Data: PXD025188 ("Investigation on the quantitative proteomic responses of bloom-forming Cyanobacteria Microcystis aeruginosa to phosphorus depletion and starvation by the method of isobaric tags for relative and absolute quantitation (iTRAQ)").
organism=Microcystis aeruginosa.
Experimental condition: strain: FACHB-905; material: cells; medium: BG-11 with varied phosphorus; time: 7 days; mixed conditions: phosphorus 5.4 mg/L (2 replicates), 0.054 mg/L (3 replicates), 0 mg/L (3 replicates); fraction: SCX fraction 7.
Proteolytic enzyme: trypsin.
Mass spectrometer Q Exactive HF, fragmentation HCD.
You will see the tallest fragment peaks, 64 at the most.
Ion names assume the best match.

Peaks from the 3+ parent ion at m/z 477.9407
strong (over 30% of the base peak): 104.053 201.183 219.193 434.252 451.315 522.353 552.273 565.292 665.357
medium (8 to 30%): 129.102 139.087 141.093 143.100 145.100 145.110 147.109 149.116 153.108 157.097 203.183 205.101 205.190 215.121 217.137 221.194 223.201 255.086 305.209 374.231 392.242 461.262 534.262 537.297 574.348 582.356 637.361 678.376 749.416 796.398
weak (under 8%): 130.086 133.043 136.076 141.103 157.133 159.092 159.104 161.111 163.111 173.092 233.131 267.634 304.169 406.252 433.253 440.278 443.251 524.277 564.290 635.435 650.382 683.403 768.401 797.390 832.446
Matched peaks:
451.32	y1
582.36	y2
683.40	y3
434.25	b1
565.29	b2
678.38	b3
749.42	b4
832.45	b5-H2O
537.30	a2
650.38	a3
104.05	imm M
305.21	whole tag
Match: (itraq8)-EMIATMK(itraq8)
Certainty: 99%
Formula: C48[13C]14H110N14[15N]2O17S2
Theoretical neutral mass: 1430.8087 Da
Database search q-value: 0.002
Species: Microcystis aeruginosa
Measured neutral mass: 1430.800 Da